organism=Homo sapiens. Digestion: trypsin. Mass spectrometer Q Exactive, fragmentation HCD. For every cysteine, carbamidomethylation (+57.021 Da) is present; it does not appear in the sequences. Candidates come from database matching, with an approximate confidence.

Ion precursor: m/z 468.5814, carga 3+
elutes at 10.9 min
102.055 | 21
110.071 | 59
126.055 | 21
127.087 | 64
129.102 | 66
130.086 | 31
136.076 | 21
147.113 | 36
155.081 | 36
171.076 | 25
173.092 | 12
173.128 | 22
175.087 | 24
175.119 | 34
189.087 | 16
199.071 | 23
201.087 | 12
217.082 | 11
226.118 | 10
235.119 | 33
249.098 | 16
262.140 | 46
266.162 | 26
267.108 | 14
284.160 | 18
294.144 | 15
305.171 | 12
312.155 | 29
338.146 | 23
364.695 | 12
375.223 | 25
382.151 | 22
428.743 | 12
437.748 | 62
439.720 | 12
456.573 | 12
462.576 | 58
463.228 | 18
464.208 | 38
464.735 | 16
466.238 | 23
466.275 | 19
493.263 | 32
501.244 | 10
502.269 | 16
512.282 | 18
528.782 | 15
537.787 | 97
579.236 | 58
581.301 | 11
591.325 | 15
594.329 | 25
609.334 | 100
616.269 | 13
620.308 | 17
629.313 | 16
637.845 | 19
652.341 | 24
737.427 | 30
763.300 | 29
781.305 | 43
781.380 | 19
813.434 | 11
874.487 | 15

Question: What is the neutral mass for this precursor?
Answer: 1402.722 Da, where the mass equals 3 times (m/z − 1.00728).

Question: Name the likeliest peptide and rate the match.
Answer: ESIAEHKPHIDK (99%)

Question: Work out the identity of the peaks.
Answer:
102.055	a1
110.071	imm(H)
129.102	y1-H2O
130.086	y1-NH3
147.113	y1
173.092	internal AE-CO
189.087	a2
199.071	b2-H2O
201.087	internal AE
217.082	b2
235.119	internal PH
249.098	internal EH-H2O
262.140	y2
266.162	internal HK
267.108	internal EH
305.171	y5^2+
312.155	b3-H2O
338.146	internal AEH
375.223	y3
428.743	y7-H2O^2+
437.748	y7^2+
462.576	parent-H2O^3+
463.228	internal PHID
466.238	internal AEHK
493.263	y8-H2O^2+
502.269	y8^2+
512.282	y4
528.782	y9-H2O^2+
537.787	y9^2+
591.325	y5-H2O
594.329	y10^2+
609.334	y5
620.308	b11-H2O^2+
629.313	b11^2+
637.845	y11^2+
737.427	y6
874.487	y7

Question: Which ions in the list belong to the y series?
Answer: y1, y2, y3, y4, y5, y6, y7, y8, y9, y10 and y11.

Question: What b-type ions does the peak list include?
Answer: b2 and b11.

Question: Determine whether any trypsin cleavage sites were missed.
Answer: None present.